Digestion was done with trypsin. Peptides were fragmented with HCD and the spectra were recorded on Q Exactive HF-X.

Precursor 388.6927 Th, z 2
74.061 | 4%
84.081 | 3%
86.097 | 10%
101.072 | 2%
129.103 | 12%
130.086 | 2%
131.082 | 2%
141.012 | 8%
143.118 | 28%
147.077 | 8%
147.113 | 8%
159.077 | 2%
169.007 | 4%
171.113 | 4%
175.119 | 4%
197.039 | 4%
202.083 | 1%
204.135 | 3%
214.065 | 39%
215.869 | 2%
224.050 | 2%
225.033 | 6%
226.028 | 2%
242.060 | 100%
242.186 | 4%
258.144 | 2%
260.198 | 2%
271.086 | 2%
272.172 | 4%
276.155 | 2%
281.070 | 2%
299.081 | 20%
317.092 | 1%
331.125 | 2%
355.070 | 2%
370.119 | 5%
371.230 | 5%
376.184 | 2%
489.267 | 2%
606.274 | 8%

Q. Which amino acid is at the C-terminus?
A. Lysine, K.

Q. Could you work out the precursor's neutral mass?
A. 775.371 Da, obtained as 2 × (m/z − 1.00728).

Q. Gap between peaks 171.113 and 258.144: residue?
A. Gap of 87.031 observed, consistent with residue mass 87.032 for serine (S).

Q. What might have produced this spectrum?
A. GLSNEEK
Reliability: 90%
Alternative assignments: none close

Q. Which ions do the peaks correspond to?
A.
84.081,imm K-NH3
86.097,imm L/I
129.103,y1-H2O
130.086,y1-NH3
143.118,a2
147.113,y1
171.113,b2
258.144,b3
276.155,y2
331.125,internal-SNE
606.274,y5

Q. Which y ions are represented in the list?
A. y1, y2 and y5.

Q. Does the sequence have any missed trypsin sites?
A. No missed sites.

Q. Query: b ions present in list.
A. b2 and b3.

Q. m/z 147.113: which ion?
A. m/z 147.113 is due to y1, that is, the last residue (K), charge 1+.